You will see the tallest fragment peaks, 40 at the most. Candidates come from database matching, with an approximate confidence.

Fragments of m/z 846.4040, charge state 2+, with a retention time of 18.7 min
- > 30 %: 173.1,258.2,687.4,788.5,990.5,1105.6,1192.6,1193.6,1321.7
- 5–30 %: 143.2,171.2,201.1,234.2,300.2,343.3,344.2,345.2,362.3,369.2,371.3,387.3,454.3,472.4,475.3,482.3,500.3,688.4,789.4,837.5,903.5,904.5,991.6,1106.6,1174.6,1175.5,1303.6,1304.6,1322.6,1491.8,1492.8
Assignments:
234.2  y2 +SK
362.3  y3 +Q
475.3  y4 +I
687.4  y6 +PD
788.5  y7 +T
903.5  y8 +D
990.5  y9 +S
1105.6  y10 +D
1192.6  y11 +S
1321.7  y12 +E
1491.8  y14 +GL
201.1  b2 +SL
258.2  b3 +G
371.3  b4 +L
500.3  b5 +E
789.4  b8 +SDS
1174.6  y11-H2O
1303.6  y12-H2O
482.3  b5-H2O
173.1  a2
343.3  a4
472.4  a5
837.5  precursor-H2O²⁺
688.4  y6 iso1
991.6  y9 iso1
1106.6  y10 iso1
1193.6  y11 iso1
1322.6  y12 iso1
1492.8  y14 iso1
ID: SLGLESDSDTPDIQSK (prob. 99%)
Modifications: none
Elemental formula: C69H114N18O31
Theoretical neutral mass: 1690.7897 Da
Error: +2.2 ppm
Matched intensity: 88%
Cleavages seen: 12 of 15
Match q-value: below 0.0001
Residues whose order the peaks leave open: S1-L2, P11-D12, S15-K16

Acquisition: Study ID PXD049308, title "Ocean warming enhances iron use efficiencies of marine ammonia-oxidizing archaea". This one is from Nitrosopumilus maritimus SCM1. Digestion was done with trypsin. Tandem mass spectra were obtained on Orbitrap Fusion. Fragment m/z values are accurate only to about 0.5.